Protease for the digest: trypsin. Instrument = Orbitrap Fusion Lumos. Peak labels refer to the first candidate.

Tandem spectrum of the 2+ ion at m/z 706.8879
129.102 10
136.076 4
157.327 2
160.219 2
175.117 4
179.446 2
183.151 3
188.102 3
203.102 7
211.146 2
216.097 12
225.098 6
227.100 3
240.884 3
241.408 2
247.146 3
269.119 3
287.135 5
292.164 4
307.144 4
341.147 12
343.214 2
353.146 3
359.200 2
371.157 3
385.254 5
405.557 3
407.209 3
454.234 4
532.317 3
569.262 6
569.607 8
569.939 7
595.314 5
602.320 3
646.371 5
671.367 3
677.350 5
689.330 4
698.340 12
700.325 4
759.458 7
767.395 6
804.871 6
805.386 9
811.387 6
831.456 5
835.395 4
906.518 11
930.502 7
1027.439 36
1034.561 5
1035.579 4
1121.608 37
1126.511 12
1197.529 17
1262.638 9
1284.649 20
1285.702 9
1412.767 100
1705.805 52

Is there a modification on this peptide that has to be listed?
No.

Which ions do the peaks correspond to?
175.12 y1+ +R, 385.25 y3+ +PI, 532.32 y4+ +F, 646.37 y5+ +N, 759.46 y6+ +I, 906.52 y7+ +F, 1034.56 y8+ +Q, 1121.61 y9+ +S, 1284.65 y10+ +Y, 292.16 b2+ +KY, 767.40 b6+, 1412.77 precursor+, 136.08 imm. Y

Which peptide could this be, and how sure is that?
KYSQFINFPIR
Confidence in the match: 0.99

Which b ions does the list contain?
b2 and b6.

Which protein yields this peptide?
Heat shock protein 83 (Gp93, Q9VAY2), residues 270 to 280; the same sequence is also encoded elsewhere (other genes: 1).

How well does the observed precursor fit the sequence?
By calculation the m/z is 706.8879, which means an error of 0.0 ppm.